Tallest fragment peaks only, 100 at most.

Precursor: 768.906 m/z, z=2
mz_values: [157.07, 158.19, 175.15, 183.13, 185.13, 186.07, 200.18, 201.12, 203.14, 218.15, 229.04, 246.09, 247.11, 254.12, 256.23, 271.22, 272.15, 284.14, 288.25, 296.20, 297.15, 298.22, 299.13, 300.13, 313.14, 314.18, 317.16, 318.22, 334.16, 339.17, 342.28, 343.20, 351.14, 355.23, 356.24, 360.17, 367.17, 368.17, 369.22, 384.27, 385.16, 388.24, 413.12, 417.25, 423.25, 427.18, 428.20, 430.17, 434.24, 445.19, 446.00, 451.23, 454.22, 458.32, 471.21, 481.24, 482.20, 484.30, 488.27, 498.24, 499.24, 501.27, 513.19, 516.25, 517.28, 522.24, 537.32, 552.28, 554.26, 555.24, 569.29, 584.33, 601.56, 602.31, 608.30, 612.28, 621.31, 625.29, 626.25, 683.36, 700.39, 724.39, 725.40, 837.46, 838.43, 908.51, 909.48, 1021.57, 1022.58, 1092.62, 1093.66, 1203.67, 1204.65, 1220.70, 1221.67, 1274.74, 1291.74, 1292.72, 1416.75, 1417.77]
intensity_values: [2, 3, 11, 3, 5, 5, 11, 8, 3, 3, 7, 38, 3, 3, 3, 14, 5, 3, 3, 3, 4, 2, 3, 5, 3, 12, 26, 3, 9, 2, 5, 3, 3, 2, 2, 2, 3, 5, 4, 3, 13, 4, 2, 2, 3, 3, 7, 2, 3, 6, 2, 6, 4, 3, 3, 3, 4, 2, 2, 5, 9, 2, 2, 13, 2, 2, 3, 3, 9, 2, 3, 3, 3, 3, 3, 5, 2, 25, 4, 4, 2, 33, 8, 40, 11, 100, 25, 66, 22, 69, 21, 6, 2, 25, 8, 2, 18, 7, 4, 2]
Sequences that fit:
1. MNAQAIALVACYLR (99%)
Mods: none; Formula: C67H113N19O18S2; Explained intensity: 78%; Bonds covered: 12 of 13; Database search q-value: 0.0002; Organism: Mus musculus; Stretches of unproven order: M1-N2
Identified fragments:
157.07,y1-H2O
158.19,y1-NH3
175.15,y1
218.15,a2
229.04,b2-NH3
246.09,b2
271.22,y2-NH3
288.25,y2
299.13,b3-H2O
300.13,b3-NH3
317.16,b3
417.25,a4
427.18,b4-H2O
428.20,b4-NH3
434.24,y3-NH3
445.19,b4
446.00,b4 isotope
451.23,y3
488.27,a5
498.24,b5-H2O
499.24,b5-NH3
516.25,b5
517.28,b5 isotope
537.32,y4-NH3
554.26,y4
555.24,y4 isotope
608.30,y5-NH3
612.28,b6-NH3
625.29,y5
626.25,y5 isotope
683.36,b7-NH3
700.39,b7
724.39,y6
725.40,y6 isotope
837.46,y7
838.43,y7 isotope
908.51,y8
909.48,y8 isotope
1021.57,y9
1022.58,y9 isotope
1092.62,y10
1093.66,y10 isotope
1203.67,y11-NH3
1204.65,y11-NH3 isotope
1220.70,y11
1221.67,y11 isotope
1274.74,y12-NH3
1291.74,y12
1292.72,y12 isotope

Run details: Sample: Mus musculus. The sample: material: pancreatic cancer cells; genotype: wild type (parental); extract: cell surface biotinylation enrichment. Proteins were proteolysed with trypsin. The instrument was Orbitrap Fusion Lumos, and the fragmentation method was HCD. Fragment tolerance: 0.5 m/z.